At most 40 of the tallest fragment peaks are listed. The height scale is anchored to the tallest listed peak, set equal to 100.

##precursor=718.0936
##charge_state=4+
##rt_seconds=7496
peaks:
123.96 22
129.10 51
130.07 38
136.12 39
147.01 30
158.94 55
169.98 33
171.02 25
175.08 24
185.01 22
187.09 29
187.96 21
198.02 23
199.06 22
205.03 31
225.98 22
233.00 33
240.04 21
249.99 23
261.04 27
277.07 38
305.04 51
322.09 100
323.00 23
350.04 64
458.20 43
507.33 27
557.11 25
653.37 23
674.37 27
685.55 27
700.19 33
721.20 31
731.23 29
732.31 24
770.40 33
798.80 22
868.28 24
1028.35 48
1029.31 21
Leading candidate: WYLFGM(+15.99)GNEVDVHAAFFHGQALTNK isolated at M+1 (about even); WYLFGM(+15.99)GN(+0.98)EVDVHAAFFHGQALTNK (less likely)
Deamidation and a 13C precursor both add about 1 Da.
Peak assignments, assuming the first:
| m/z | ion |
|---|---|
| 129.10 | y1-18 |
| 136.12 | Y immonium |
| 147.01 | y1 |
| 158.94 | W immonium |
| 261.04 | y2 |
| 322.09 | a2 |
| 350.04 | b2 |
| 458.20 | y4-17 |
| 674.37 | y6 |
| 685.55 | y19^3+ |
| 721.20 | y13^2+ |
| 731.23 | y7 |
| 798.80 | b21^3+ |
| 868.28 | y8 |
| 1028.35 | y19^2+ |

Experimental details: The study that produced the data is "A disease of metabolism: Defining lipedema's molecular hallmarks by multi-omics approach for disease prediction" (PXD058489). The sample analysed here came from Homo sapiens. Sample details: run type: fraction series; material: subcutaneous adipose tissue; fraction: gel slice 1. Digestion: trypsin. Instrument = Orbitrap Fusion Lumos. MS2 resolution: low (0.5 m/z tolerance).